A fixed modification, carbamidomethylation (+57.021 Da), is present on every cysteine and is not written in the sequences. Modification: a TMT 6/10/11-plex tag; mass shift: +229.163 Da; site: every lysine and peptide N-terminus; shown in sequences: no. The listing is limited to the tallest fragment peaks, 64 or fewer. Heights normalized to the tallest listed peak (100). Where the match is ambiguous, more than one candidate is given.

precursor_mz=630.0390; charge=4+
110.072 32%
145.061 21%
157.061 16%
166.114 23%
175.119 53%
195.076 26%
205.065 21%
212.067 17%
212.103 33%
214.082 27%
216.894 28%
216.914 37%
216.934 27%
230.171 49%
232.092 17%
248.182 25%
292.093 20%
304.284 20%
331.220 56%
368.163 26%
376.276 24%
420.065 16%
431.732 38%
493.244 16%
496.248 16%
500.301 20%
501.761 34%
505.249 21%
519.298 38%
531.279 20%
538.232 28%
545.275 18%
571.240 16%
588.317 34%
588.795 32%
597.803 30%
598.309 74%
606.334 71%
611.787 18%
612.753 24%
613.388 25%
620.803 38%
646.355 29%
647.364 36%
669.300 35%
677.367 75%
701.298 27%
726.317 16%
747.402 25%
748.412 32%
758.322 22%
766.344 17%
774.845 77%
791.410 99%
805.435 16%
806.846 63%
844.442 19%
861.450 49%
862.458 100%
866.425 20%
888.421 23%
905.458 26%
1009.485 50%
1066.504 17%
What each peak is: y1 +R (175.119), y2++ +R (166.114), y5++ +ECD (368.163), y8++ +YQD (571.240), y10++ +LM[+15.9949] (701.298), y11++ +N (758.322), y12++ +P (806.846), y12+++ (538.232), b1 +T (331.220), b3 +TS (519.298), b4 +S (606.334), b5 +A (677.367), b6 +N (791.410), b7 +N (905.458), y10-CH4SO++ (669.300), y11-CH4SO++ (726.317), y12-CH4SO++ (774.845), b4-H2O (588.317), b7-NH3 (888.421), tag ion (230.171)
Assignment: TTSSANNPNLM[+15.9949]YQDECDRR (confidence 0.99)
Mods: oxidation on M11; Elemental formula: C97[13C]4H162N31[15N]O39S2; Calculated monoisotopic mass: 2516.1223 Da; Share of listed intensity explained: 41%; From protein: RNA helicase (Ddx17, A6HSS3); Protein's organism: Rattus norvegicus; Stretches of unproven order: T2-S3, L10-M11, Y12-D14, E15-D17

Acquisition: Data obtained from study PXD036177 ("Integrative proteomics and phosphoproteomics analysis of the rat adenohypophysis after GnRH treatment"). Organism of origin: Rattus norvegicus. Sample details: material: adenohypophysis; multiplexed conditions: negative control and GnRH (gonadorelin) treated. The protein sample was treated with trypsin for digestion. Fragmentation by HCD; spectra measured on Q Exactive HF.